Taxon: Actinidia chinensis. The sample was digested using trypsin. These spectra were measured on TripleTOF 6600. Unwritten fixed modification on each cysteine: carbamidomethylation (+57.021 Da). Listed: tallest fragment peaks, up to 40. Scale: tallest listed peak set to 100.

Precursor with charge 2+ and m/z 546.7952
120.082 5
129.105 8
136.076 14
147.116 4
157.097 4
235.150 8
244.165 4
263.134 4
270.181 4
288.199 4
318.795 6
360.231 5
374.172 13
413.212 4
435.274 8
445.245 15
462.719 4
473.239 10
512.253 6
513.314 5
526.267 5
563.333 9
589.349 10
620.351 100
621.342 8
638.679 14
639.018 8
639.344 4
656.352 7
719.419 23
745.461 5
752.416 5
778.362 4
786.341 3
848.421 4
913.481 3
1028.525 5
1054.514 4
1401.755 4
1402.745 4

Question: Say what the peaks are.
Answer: y2 at 288.199 | y3 at 435.274 | y4 at 563.333 | y5 at 620.351 | y6 at 719.419 | b3 at 374.172 | b4 at 473.239 | b5-H2O at 512.253 | a4 at 445.245 | internal VG at 157.097 | imm. F at 120.082 | imm. Y at 136.076

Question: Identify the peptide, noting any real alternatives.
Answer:
* [Gln->pyro-Glu]-QVYVGQFLR | 99%

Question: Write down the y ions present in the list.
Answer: y2, y3, y4, y5 and y6.

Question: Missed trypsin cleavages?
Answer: The peptide contains none.

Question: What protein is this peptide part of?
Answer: Polyadenylate-binding protein (CEY00_Acc11782, A0A2R6R3C3), residues 193 to 201; number of other genes with the same peptide: 1.

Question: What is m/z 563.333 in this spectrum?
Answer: The ion observed at m/z 563.333 is y4. It represents the last 4 residues (QFLR), charge 1+.